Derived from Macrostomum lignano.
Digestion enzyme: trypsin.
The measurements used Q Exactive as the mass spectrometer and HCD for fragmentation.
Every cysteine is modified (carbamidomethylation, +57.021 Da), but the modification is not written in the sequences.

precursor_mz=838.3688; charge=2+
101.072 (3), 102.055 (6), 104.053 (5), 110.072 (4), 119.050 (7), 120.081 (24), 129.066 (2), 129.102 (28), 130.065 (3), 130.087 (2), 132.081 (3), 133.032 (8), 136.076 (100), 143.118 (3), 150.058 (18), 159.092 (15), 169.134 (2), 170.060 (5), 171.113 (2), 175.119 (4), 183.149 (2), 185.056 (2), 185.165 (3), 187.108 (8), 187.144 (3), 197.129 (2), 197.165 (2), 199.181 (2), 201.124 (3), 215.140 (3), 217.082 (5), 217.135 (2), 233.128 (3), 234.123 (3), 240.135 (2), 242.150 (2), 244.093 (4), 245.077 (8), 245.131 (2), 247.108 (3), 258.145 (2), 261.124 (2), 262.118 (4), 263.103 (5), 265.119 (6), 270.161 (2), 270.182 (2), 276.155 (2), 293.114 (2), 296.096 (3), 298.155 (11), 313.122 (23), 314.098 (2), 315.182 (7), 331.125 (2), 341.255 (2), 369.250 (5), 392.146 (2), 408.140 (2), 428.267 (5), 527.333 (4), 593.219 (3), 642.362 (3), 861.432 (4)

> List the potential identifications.
WKLVDSENFDEYM
Certainty: secure

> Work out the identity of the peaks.
102.055 = E immonium, 104.053 = M immonium, 120.081 = F immonium, 136.076 = Y immonium, 150.058 = y1, 159.092 = W immonium, 217.082 = internal SE, 234.123 = internal NF-CO, 244.093 = internal EN, 245.077 = internal DE, 262.118 = internal NF, 263.103 = internal FD, 265.119 = internal EY-CO, 293.114 = internal EY, 298.155 = b2-NH3, 313.122 = y2, 315.182 = b2, 331.125 = internal SEN, 341.255 = internal KLV, 392.146 = internal FDE, 408.140 = internal DEY, 428.267 = b3, 527.333 = b4, 642.362 = b5